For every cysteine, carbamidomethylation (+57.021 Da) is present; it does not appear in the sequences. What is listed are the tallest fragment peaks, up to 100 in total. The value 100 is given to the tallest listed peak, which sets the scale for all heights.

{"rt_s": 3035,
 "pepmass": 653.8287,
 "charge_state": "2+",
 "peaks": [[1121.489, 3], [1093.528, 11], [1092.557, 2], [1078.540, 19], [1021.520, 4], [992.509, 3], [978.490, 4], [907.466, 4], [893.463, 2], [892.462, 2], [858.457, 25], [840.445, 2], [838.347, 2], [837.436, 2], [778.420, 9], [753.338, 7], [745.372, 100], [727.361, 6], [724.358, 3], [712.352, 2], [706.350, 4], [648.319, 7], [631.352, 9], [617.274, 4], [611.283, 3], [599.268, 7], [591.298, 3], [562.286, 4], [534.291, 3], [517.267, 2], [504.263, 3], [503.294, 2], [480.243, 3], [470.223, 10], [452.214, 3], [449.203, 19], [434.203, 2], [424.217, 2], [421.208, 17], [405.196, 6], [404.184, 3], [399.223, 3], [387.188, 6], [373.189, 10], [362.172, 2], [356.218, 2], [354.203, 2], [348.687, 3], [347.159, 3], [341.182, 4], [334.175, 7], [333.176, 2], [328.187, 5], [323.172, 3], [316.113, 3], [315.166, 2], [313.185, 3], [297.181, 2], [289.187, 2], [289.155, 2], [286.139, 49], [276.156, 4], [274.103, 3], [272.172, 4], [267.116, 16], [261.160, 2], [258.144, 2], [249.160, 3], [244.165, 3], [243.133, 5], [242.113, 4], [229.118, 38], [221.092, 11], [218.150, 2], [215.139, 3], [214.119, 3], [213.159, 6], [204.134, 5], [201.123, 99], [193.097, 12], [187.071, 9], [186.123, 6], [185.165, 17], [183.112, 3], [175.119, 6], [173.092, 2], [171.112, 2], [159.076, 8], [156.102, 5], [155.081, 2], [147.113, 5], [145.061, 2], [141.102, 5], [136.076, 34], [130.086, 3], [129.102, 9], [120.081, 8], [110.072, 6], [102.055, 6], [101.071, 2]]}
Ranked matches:
1) DIGYLPGSVEEK (confidence 99%)
PTMs: none
Theoretical neutral mass: 1305.6452 Da
Intensity explained: 67%
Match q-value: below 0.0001
Organism: Myxococcus xanthus
Precursor neutral mass: 1305.643 Da
Order taken from the database: D1-I2
What each peak is: 102.055 is E immonium, 129.102 is y1-H2O, 130.086 is y1-NH3, 136.076 is Y immonium, 145.061 is internal-GS, 147.113 is y1, 155.081 is internal-PG, 171.112 is internal-IG, 193.097 is internal-GY-CO, 201.123 is a2, 221.092 is internal-GY, 229.118 is b2, 242.113 is internal-PGS, 258.144 is a3, 276.156 is y2, 286.139 is b3, 334.175 is internal-IGY, 341.182 is internal-PGSV, 373.189 is y7 2+, 387.188 is y3-H2O, 405.196 is y3, 421.208 is a4, 449.203 is b4, 470.223 is internal-PGSVE, 504.263 is y4, 534.291 is a5, 562.286 is b5, 591.298 is y5, 599.268 is internal-PGSVEE, 648.319 is y6, 727.361 is y7-H2O, 745.372 is y7, 840.445 is y8-H2O, 858.457 is y8, 1021.520 is y9, 1078.540 is y10

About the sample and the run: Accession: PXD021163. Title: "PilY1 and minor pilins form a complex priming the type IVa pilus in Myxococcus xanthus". Material from Myxococcus xanthus DK 1622 was analysed. Conditions of this sample: strain: DK1622 derivative. The protease used was trypsin. Source instrument: Q Exactive.